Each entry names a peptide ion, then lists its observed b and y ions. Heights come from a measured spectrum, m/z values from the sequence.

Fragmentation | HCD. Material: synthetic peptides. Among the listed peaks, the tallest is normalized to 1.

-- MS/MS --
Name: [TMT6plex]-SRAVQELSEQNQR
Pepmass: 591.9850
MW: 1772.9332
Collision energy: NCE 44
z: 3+
m/z, Int., label
175.119, 1.000, y1
237.155, 0.690, b2++
272.674, 0.180, b3++
303.178, 0.220, y2
317.202, 0.090, b1
322.208, 0.130, b4++
386.237, 0.340, b5++
417.220, 0.170, y3
450.759, 0.860, b6++
473.303, 0.040, b2
507.301, 0.240, b7++
544.340, 0.030, b3
545.279, 0.280, y4
550.817, 0.240, b8++
615.338, 0.200, b9++
643.409, 0.070, b4
674.322, 0.120, y5
679.367, 0.070, b10++
736.389, 0.020, b11++
761.354, 0.380, y6
771.467, 0.030, b5
800.418, 0.050, b12++
874.438, 0.170, y7
900.510, 0.090, b6
1003.480, 0.080, y8
1013.594, 0.010, b7
1131.539, 0.040, y9

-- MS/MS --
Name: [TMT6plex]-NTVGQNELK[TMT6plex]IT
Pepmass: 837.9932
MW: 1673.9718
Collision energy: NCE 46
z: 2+
m/z, Int., label
120.066, 0.020, y1
344.213, 0.960, b1
445.261, 1.000, b2
544.329, 0.410, b3
590.407, 0.180, y3
601.351, 0.360, b4
703.492, 0.090, y4
729.409, 0.300, b5
832.534, 0.030, y5
843.452, 0.380, b6
972.495, 0.360, b7
1085.579, 0.150, b8

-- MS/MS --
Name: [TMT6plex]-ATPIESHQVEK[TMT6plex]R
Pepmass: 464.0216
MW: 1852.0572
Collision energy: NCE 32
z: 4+
m/z, Int., label
175.119, 0.040, y1
266.692, 0.100, y2++
301.207, 0.040, b1
331.213, 0.010, y3++
342.540, 0.090, y6+++
371.551, 0.090, y7+++
380.748, 0.050, y4++
402.255, 0.790, b2
444.777, 0.230, y5++
483.266, 0.010, b7++
484.610, 0.020, y10+++
499.308, 0.010, b3
513.306, 0.250, y6++
518.293, 0.010, y11+++
532.377, 0.030, y2
547.296, 0.030, b8++
556.822, 0.610, y7++
560.322, 0.010, b11+++
596.830, 0.010, b9++
621.344, 1.000, y8++
661.351, 0.020, b10++
677.886, 0.140, y9++
726.412, 0.050, y10++
741.434, 0.120, b5
760.488, 0.020, y4
828.466, 0.060, b6
888.546, 0.010, y5

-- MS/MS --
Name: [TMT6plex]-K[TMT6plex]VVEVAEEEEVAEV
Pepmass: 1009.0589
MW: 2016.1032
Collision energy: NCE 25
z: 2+
m/z, Int., label
247.129, 0.010, y2
318.166, 0.010, y3
417.234, 0.010, y4
607.381, 0.030, b7++
671.903, 0.070, b8++
736.424, 0.140, b9++
800.945, 0.880, b10++
850.480, 1.000, b11++
885.998, 0.690, b12++
914.608, 0.020, b4
950.519, 0.710, b13++
1013.676, 0.030, b5
1084.713, 0.020, b6
1213.756, 0.030, b7
1342.798, 0.020, b8
1471.841, 0.020, b9
1600.883, 0.030, b10

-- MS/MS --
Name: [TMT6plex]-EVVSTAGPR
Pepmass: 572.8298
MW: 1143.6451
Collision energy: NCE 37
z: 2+
m/z, Int., label
175.119, 0.290, y1
272.172, 0.130, y2
329.193, 0.170, y3
359.213, 0.990, b1
400.230, 0.190, y4
458.281, 0.830, b2
501.278, 0.130, y5
557.350, 0.710, b3
588.310, 0.440, y6
644.382, 0.590, b4
687.378, 0.600, y7
745.429, 0.710, b5
786.447, 1.000, y8
816.466, 0.540, b6
873.488, 0.830, b7

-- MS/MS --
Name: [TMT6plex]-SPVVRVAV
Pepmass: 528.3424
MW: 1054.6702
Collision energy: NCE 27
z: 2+
m/z, Int., label
118.086, 0.030, y1
189.123, 0.180, y2
288.192, 0.040, y3
317.202, 1.000, b1
370.245, 0.030, y7++
384.750, 0.530, b5++
434.284, 0.210, b6++
444.293, 0.030, y4
469.803, 0.530, b7++
513.323, 0.380, b3
543.361, 0.030, y5
612.392, 0.080, b4
739.482, 0.510, y7

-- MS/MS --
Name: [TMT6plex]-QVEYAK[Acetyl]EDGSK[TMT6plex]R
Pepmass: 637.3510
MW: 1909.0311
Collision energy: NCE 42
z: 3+
m/z, Int., label
175.119, 0.550, y1
338.719, 1.000, y4++
358.229, 0.410, b1
396.232, 0.160, y5++
457.297, 0.210, b2
545.806, 0.040, y7++
581.325, 0.060, y8++
586.340, 0.390, b3
662.857, 0.080, y9++
676.430, 0.170, y4
727.378, 0.050, y10++
749.403, 0.190, b4
776.912, 0.090, y11++
791.457, 0.040, y5
820.440, 0.140, b5
868.467, 0.110, b11++
920.500, 0.070, y6
990.546, 0.050, b6
1119.588, 0.070, b7
1161.643, 0.060, y8
1234.615, 0.100, b8
1324.706, 0.040, y9
1453.748, 0.040, y10

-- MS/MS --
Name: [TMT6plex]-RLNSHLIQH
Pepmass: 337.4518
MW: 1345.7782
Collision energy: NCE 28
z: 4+
m/z, Int., label
156.077, 1.000, y1
193.639, 0.010, b1++
255.655, 0.040, y4++
279.835, 0.070, b5+++
284.135, 0.070, y2
307.203, 0.050, b3++
324.185, 0.020, y5++
350.719, 0.160, b4++
397.219, 0.180, y3
397.910, 0.020, b8+++
419.248, 0.950, b5++
475.790, 0.330, b6++
510.303, 0.050, y4
532.332, 0.060, b7++
596.362, 0.030, b8++
613.398, 0.030, b3
700.430, 0.110, b4
837.489, 0.030, b5

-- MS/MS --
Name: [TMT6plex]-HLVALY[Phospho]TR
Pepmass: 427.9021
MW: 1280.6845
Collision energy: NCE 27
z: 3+
m/z, Int., label
175.119, 0.040, y1
184.118, 0.050, b1++
240.660, 0.220, b2++
276.167, 0.060, y2
290.194, 0.240, b3++
316.644, 0.110, y4++
325.713, 0.170, b4++
352.162, 0.110, y5++
367.229, 0.810, b1
401.697, 0.020, y6++
480.313, 0.890, b2
519.196, 0.340, y3
579.382, 0.130, b3
632.280, 0.370, y4
650.419, 0.120, b4
703.317, 1.000, y5
802.386, 0.090, y6